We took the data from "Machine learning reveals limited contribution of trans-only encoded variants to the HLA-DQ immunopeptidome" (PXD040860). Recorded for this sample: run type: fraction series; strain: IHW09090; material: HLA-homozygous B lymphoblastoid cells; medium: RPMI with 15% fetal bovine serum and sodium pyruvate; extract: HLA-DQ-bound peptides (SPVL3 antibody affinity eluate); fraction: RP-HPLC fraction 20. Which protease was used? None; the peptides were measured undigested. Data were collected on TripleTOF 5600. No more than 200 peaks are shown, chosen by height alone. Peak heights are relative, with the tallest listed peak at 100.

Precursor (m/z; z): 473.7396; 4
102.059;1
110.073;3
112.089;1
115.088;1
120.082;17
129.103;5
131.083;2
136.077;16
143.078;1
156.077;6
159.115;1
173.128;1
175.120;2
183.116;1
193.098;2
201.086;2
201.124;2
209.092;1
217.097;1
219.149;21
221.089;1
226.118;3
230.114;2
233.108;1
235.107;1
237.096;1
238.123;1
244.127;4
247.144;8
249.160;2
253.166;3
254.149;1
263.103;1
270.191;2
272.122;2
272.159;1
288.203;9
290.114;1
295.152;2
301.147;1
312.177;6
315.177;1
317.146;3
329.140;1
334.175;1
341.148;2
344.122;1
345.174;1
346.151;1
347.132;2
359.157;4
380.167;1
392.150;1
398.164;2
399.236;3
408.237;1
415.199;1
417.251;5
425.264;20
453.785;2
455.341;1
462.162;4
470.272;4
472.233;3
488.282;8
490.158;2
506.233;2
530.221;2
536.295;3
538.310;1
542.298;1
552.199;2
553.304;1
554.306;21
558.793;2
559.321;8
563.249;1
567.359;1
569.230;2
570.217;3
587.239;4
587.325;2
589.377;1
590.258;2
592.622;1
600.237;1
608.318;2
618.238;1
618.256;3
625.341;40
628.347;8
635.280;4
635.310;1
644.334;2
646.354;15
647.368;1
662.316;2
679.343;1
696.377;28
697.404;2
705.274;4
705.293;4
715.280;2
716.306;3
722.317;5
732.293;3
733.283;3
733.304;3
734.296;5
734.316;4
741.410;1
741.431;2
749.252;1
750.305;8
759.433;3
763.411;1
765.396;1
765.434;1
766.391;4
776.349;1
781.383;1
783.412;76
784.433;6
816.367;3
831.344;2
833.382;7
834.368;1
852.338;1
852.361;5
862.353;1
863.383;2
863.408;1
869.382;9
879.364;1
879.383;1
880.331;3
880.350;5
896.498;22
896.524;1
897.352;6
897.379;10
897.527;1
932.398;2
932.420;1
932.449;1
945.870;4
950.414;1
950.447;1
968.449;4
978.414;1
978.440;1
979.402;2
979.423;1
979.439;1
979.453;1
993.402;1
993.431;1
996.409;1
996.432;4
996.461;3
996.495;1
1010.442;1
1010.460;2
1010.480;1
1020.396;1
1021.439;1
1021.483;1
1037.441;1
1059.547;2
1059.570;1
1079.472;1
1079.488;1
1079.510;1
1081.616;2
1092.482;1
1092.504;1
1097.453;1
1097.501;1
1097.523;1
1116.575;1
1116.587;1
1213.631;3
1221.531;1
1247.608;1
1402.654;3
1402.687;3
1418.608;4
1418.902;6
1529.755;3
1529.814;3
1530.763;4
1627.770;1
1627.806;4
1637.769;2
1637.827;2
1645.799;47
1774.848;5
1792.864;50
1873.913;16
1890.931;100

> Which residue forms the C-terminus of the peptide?
H (histidine).

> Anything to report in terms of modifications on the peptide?
The answer is no.

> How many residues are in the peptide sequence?
Number of residues: 17.

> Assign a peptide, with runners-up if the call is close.
  VFDKDGNGYISAAELRH: 99%

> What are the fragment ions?
156.077  y1
312.177  y2
425.264  y3
554.306  y4
625.341  y5
696.377  y6
783.412  y7
896.498  y8
1059.547  y9
1116.587  y10
558.793  y10++
644.334  y12++
1402.687  y13
1530.763  y14
1645.799  y15
1792.864  y16
247.144  b2
662.316  b6
776.349  b7
833.382  b8
996.432  b9
295.152  y2-NH3
408.237  y3-NH3
536.295  y4-H2O
608.318  y5-NH3
679.343  y6-NH3
765.396  y7-H2O
766.391  y7-NH3
1627.806  y15-H2O
1774.848  y16-H2O
380.167  b7-NH3++
978.440  b9-H2O
979.423  b9-NH3
1092.504  b10-NH3
219.149  a2
334.175  a3
968.449  a9
173.128  int(IS-CO)
201.086  int(AE)
201.124  int(IS)
230.114  int(SAA)
235.107  int(FD-CO)
254.149  int(ISA-H2O)
263.103  int(FD)
270.191  int(LR)
272.122  int(AAE)
272.159  int(ISA)
344.122  int(DGNG)
359.157  int(DKD)
399.236  int(ELR)
470.272  int(AELR)
110.073  immonium H
120.082  immonium F
136.077  immonium Y
979.439  b9-H2O M+1

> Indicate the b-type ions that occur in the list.
b2, b6, b7, b8 and b9.